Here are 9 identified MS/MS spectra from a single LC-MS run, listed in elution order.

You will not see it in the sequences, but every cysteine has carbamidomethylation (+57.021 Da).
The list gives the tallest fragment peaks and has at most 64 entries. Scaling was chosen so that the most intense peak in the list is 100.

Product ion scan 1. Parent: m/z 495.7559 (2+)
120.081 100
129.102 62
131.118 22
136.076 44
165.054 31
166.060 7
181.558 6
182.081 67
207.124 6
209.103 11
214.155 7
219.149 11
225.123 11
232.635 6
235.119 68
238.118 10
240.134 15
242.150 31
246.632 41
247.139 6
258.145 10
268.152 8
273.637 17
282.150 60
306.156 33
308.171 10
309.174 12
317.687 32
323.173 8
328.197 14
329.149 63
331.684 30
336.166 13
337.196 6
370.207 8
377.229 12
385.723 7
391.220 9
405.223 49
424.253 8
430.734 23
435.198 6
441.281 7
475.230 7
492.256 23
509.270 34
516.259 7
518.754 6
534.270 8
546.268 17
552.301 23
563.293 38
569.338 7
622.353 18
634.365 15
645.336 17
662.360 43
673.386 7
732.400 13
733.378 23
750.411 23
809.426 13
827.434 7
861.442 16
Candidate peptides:
1. KEPHAVFY | 99%
Formula: C48H67N11O12 | Monoisotopic mass: 989.4971 Da | Share of listed intensity explained: 60% | Backbone bonds with an ion: 5 of 7 | From protein: Protein kinase C beta type (PRKCB, P05771)
Identified fragments: 120.081 imm F, 136.076 imm Y, 182.081 y1, 207.124 internal-PH-CO, 209.103 internal-HA, 235.119 internal-PH, 238.118 b4-NH3²⁺, 240.134 b2-H2O, 246.632 b4²⁺, 258.145 b2, 273.637 b5-NH3²⁺, 282.150 b5²⁺, 306.156 internal-PHA, 308.171 internal-HAV, 323.173 b6-NH3²⁺, 329.149 y2, 331.684 b6²⁺, 405.223 b7²⁺, 435.198 internal-EPHA, 475.230 b4-NH3, 492.256 b4, 546.268 b5-NH3, 563.293 b5, 634.365 a6, 645.336 b6-NH3, 662.360 b6, 809.426 b7

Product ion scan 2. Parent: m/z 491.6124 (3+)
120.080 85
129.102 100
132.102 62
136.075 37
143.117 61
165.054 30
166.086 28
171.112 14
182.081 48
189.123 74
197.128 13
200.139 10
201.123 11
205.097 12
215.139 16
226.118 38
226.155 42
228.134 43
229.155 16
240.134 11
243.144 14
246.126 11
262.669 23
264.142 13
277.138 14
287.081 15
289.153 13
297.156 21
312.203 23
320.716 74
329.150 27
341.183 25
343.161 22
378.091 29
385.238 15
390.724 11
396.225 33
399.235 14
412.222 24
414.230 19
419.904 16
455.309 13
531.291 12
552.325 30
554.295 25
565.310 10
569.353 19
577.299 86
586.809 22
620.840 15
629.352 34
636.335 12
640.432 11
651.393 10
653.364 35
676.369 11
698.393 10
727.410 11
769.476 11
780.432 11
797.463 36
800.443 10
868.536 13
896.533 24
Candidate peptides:
1. RKIGNVEVPKDAF | 90%
Formula: C66H109N19O19 | Monoisotopic mass: 1471.8147 Da | Share of listed intensity explained: 28% | Backbone bonds with an ion: 5 of 12 | From protein: Translation factor GUF1, mitochondrial (GUF1, Q8N442)
Identified fragments: 120.080 imm F, 166.086 y1, 289.153 y5²⁺, 341.183 internal-PKD, 343.161 internal-NVE, 390.724 b7-NH3²⁺, 399.235 b7²⁺, 412.222 internal-PKDA, 455.309 b4, 552.325 b5-NH3, 569.353 b5, 577.299 y5, 651.393 b6-NH3, 676.369 y6, 780.432 b7-NH3, 797.463 b7, 868.536 a8, 896.533 b8

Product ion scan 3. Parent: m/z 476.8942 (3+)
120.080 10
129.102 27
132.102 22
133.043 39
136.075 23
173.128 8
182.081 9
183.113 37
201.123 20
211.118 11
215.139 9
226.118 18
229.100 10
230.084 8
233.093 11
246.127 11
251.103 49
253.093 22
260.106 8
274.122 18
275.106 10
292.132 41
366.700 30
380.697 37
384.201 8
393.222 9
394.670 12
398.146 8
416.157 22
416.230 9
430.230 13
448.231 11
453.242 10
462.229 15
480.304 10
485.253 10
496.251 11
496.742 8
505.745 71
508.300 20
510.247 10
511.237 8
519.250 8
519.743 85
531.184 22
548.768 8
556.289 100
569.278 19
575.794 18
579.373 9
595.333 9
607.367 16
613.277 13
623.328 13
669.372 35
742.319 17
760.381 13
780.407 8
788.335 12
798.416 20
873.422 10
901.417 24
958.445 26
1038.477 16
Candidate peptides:
1. DYHDTRIHVCL | 99%
Formula: C61H93N19O19S | Monoisotopic mass: 1427.6616 Da | Share of listed intensity explained: 38% | Backbone bonds with an ion: 8 of 10 | From protein: Septin-8 (SEPTIN8, Q92599)
Identified fragments: 132.102 y1, 133.043 imm C(cam), 136.075 imm Y, 251.103 a2, 274.122 y2-H2O, 292.132 y2, 384.201 y9³⁺, 394.670 b6²⁺, 398.146 b3-H2O, 416.157 b3, 508.300 internal-TRIH, 510.247 y4-H2O, 519.743 b8²⁺, 531.184 b4, 569.278 b9²⁺, 575.794 y9²⁺, 788.335 b6, 873.422 a7, 901.417 b7, 1038.477 b8

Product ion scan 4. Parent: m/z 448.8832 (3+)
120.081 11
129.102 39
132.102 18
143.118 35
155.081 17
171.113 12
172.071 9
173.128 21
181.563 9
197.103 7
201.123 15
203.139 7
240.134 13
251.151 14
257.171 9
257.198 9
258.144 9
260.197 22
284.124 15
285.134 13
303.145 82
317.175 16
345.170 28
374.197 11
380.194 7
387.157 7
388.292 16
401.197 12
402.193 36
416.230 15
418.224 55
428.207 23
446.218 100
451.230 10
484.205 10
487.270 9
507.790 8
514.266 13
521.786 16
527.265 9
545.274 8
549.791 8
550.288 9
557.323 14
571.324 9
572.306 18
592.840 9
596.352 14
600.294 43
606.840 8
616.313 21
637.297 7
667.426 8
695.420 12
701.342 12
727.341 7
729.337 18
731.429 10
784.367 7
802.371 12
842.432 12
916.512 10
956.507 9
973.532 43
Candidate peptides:
1. RGMTPGEAEIHF | 99%
Formula: C58H89N17O18S | Monoisotopic mass: 1343.6292 Da | Share of listed intensity explained: 47% | Backbone bonds with an ion: 8 of 11 | From protein: Band 4.1-like protein 1 (EPB41L1, Q9H4G0)
Identified fragments: 120.081 imm F, 197.103 b2-NH3, 284.124 internal-PGE, 285.134 y2-H2O, 303.145 y2, 317.175 a3, 345.170 b3, 380.194 internal-EIH, 416.230 y3, 418.224 a4, 428.207 b4-H2O, 446.218 b4, 451.230 internal-AEIH, 484.205 internal-PGEAE, 527.265 y4-H2O, 545.274 y4, 600.294 b6, 616.313 y5, 701.342 a7, 727.341 y6-H2O, 729.337 b7, 784.367 y7-H2O, 802.371 y7

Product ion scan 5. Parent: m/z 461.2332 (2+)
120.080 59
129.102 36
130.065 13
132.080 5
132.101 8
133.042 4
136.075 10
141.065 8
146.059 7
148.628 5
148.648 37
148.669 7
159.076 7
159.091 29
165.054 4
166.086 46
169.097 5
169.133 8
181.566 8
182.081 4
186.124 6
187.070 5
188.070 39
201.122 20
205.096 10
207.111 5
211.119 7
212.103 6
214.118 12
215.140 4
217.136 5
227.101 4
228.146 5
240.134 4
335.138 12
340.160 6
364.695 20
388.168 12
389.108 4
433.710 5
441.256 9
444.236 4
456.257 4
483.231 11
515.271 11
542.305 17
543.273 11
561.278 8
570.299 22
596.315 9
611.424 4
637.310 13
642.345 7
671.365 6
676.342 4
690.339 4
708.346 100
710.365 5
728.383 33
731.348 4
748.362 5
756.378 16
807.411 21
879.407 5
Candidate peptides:
1. GGVAREWF | 99%
Formula: C43H60N12O11 | Monoisotopic mass: 920.4505 Da | Share of listed intensity explained: 47% | Backbone bonds with an ion: 6 of 7
Identified fragments: 120.080 imm F, 159.091 imm W, 166.086 y1, 186.124 a3, 214.118 b3, 228.146 internal-AR, 441.256 b5, 456.257 internal-VARE, 542.305 a6, 570.299 b6, 637.310 y4, 690.339 y5-H2O, 708.346 y5, 728.383 a7, 756.378 b7, 807.411 y6

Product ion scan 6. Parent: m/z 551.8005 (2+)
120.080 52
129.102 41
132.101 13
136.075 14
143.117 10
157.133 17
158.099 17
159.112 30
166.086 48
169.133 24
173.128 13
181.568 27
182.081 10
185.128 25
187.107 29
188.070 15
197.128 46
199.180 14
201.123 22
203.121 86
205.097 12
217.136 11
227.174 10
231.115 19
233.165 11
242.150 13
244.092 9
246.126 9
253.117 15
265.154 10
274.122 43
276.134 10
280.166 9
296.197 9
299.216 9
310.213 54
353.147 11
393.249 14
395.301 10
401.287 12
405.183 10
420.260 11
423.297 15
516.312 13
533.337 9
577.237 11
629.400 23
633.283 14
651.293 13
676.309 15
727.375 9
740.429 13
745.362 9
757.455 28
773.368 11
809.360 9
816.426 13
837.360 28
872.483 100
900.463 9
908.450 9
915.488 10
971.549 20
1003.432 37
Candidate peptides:
1. MVDQLDRIL | 99%
Formula: C47H83N13O15S | Monoisotopic mass: 1101.5852 Da | Share of listed intensity explained: 26% | Backbone bonds with an ion: 7 of 8 | From protein: Ethanolamine-phosphate phospho-lyase (ETNPPL, Q8TBG4)
Identified fragments: 132.101 y1, 203.121 a2, 227.174 y2-H2O, 231.115 b2, 401.287 y3, 516.312 y4, 629.400 y5, 740.429 y6-NH3, 757.455 y6, 872.483 y7, 971.549 y8

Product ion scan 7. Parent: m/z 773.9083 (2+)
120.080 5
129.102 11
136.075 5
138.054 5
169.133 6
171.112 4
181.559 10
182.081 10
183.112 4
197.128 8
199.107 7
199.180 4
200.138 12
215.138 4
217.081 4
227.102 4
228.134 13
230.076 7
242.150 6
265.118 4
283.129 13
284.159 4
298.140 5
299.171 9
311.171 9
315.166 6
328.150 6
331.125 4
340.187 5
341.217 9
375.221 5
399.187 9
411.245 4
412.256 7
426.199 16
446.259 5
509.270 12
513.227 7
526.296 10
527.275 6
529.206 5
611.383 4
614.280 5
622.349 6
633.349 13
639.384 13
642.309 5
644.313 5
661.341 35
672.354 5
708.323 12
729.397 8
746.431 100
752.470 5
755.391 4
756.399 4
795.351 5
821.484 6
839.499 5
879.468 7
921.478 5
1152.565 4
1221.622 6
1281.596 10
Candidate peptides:
1. QVIQGIISPVNDTY | 98%
Formula: C69H111N17O23 | Monoisotopic mass: 1545.8039 Da | Share of listed intensity explained: 35% | Backbone bonds with an ion: 8 of 13 | From protein: Nicotinamide/nicotinic acid mononucleotide adenylyltransferase 3 (NMNAT3, Q96T66)
Identified fragments: 136.075 imm Y, 182.081 y1, 200.138 a2, 228.134 b2, 265.118 y2-H2O, 283.129 y2, 284.159 internal-SPV, 299.171 internal-IQG, 311.171 internal-PVN, 331.125 internal-NDT, 341.217 b3, 412.256 internal-IQGI, 426.199 internal-PVND, 509.270 b5-NH3, 526.296 b5, 611.383 a6, 622.349 b6-NH3, 639.384 b6, 708.323 y6, 752.470 b7, 795.351 y7, 821.484 b8-H2O, 839.499 b8

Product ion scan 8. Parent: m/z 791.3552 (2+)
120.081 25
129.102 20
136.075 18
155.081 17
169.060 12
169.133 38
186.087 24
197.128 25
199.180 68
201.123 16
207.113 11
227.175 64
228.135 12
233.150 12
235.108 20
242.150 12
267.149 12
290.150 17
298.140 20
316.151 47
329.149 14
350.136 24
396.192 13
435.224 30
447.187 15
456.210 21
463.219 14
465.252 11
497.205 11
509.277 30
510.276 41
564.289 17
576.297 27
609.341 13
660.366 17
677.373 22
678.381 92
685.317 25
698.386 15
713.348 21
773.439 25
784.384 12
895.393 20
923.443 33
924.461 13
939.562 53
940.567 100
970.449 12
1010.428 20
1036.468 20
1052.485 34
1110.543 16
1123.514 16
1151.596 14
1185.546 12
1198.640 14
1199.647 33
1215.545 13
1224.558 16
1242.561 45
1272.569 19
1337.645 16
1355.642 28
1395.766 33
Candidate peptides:
1. [Gln->pyro-Glu]-QTPGYEMDLNAGRF | 90%
Formula: C69H100N18O23S | Monoisotopic mass: 1580.6929 Da | Share of listed intensity explained: 15% | Backbone bonds with an ion: 7 of 13 | From protein: 1-phosphatidylinositol 4,5-bisphosphate phosphodiesterase delta-3 (PLCD3, Q8N3E9)
Identified fragments: 120.081 imm F, 136.075 imm Y, 350.136 b4-NH3, 564.289 y5, 677.373 y6, 685.317 y12²⁺, 923.443 y8, 1052.485 y9, 1215.545 y10, 1272.569 y11

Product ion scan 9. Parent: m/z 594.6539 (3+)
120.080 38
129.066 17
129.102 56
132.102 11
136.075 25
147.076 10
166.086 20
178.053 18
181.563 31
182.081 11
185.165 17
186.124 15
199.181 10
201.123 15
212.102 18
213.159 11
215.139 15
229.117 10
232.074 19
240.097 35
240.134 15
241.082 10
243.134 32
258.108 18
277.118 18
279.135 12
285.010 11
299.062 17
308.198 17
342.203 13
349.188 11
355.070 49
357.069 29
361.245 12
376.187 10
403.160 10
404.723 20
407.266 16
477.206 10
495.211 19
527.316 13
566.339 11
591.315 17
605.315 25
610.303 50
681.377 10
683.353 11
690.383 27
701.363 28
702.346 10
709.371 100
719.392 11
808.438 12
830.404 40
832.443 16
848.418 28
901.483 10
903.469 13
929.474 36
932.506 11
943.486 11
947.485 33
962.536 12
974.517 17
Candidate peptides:
1. ACAPPLVVAANIDEKTL | 99%
Formula: C78H132N20O25S | Monoisotopic mass: 1780.9393 Da | Share of listed intensity explained: 25% | Backbone bonds with an ion: 8 of 16 | From protein: Ubiquitin-like modifier-activating enzyme 5 (UBA5, Q9GZZ9)
Identified fragments: 132.102 y1, 215.139 y2-H2O, 232.074 b2, 308.198 internal-PPL, 361.245 y3, 407.266 internal-PPLV, 605.315 y5, 610.303 b6, 681.377 a7, 709.371 b7, 808.438 b8, 832.443 y7, 932.506 b10-H2O, 974.517 y9

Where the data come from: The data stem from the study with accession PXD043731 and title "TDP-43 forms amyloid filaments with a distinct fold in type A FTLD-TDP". The sample derives from Homo sapiens. The study determines cryo-EM structures of assembled TDP-43 filaments from prefrontal cortex of individuals with type A FTLD-TDP. Mass spectrometry of the sarkosyl-insoluble, pronase-treated filament fraction was used to identify post-translational modifications of assembled TDP-43. The two runs are STAGE-tip fractions of chymotryptic digests; there is no control group. Protease used: chymotrypsin. Mass spectrometer: Orbitrap Eclipse. Fragmentation method: HCD.